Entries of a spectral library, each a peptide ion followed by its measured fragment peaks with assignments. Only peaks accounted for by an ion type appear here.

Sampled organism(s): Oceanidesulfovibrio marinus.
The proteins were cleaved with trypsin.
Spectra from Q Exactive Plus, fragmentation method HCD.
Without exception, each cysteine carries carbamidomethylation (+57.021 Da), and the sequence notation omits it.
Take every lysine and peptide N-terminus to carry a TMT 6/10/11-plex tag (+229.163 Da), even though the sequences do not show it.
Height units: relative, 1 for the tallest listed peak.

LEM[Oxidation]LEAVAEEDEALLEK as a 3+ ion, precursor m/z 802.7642
(102.055,0.07) = imm(E)
(143.118,0.03) = int. AV-CO
(171.113,0.04) = int. AV
(173.092,0.05) = int. EA-CO
(201.087,0.29) = int. EA
(217.082,0.03) = int. ED-CO
(227.066,0.05) = int. ED-H2O
(230.170,0.17) = intact tag
(241.082,0.04) = int. EE-H2O
(245.076,0.19) = int. ED
(259.092,0.07) = int. EE
(300.155,0.05) = int. EAV
(314.171,0.04) = int. LEA
(316.113,0.08) = int. DEA
(330.129,0.10) = int. AEE
(356.108,0.14) = int. EED-H2O
(374.119,0.15) = int. EED
(376.275,0.79) = y1
(445.156,0.21) = int. AEED
(472.297,0.03) = b2
(487.307,0.08) = y2-H2O
(503.162,0.05) = int. EEDE
(505.318,1.00) = y2
(600.392,0.03) = y3-H2O
(618.402,0.76) = y3
(619.331,0.08) = b3
(731.486,0.32) = y4
(732.418,0.06) = b4
(861.459,0.16) = b5
(931.566,0.04) = y6
(932.495,0.40) = b6
(967.562,0.05) = b7-CH4SO
(1031.565,0.54) = b7
(1038.599,0.04) = b8-CH4SO
(1046.592,0.06) = y7
(1102.602,0.23) = b8
(1175.634,0.03) = y8
(1231.648,0.10) = b9
(1360.686,0.04) = b10
Assignment confidence: 0.99

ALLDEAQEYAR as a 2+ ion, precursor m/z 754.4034
(101.071,0.07) = imm(Q)
(136.076,0.45) = imm(Y)
(158.092,0.10) = y1-NH3
(175.119,0.62) = y1
(200.103,0.07) = int. AQ
(229.129,0.13) = y2-NH3
(230.170,1.00) = intact tag
(273.212,0.19) = a1
(301.207,0.60) = b1
(386.296,0.08) = a2
(392.191,0.10) = y3-NH3
(409.219,0.34) = y3
(414.291,0.40) = b2
(527.375,0.24) = b3
(642.402,0.62) = b4
(737.357,0.24) = y6
(745.397,0.11) = prec-H2O++
(771.445,0.28) = b5
(842.481,0.19) = b6
(866.399,0.52) = y7
(970.540,0.14) = b7
(981.426,0.20) = y8
(1094.510,0.23) = y9
(1099.581,0.24) = b8
(1207.594,0.22) = y10
(1262.646,0.08) = b9
(1333.689,0.07) = b10
Assignment confidence: 0.99

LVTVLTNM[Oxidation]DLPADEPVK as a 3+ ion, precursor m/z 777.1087
(141.102,0.12) = int. PA-CO
(169.097,0.15) = int. PA
(197.128,0.05) = int. PV
(216.098,0.06) = int. TN
(230.170,0.22) = intact tag
(245.077,0.06) = int. DE
(262.085,0.07) = int. NM[Oxidation]
(263.069,0.15) = int. M[Oxidation]D
(284.124,0.27) = int. PAD
(286.702,0.10) = y3++
(343.254,0.08) = b1
(376.275,0.63) = y1
(377.112,0.23) = int. NM[Oxidation]D
(413.166,0.32) = int. PADE
(442.322,0.14) = b2
(475.344,0.08) = y2
(478.160,0.21) = int. TNM[Oxidation]D
(492.781,0.38) = y7++
(543.370,0.16) = b3
(572.396,1.00) = y3
(624.427,0.07) = b4-H2O
(642.438,0.49) = b4
(683.429,0.10) = y4-H2O
(701.439,0.23) = y4
(755.522,0.53) = b5
(816.466,0.21) = y5
(838.560,0.06) = b6-H2O
(856.570,0.26) = b6
(887.505,0.09) = y6
(952.607,0.04) = b7-H2O
(966.543,0.05) = y7-H2O
(970.611,0.07) = b7
(984.556,0.78) = y7
(1168.682,0.07) = b9-CH4SO
(1232.677,0.16) = b9
(1345.761,0.11) = b10
Assignment confidence: 0.99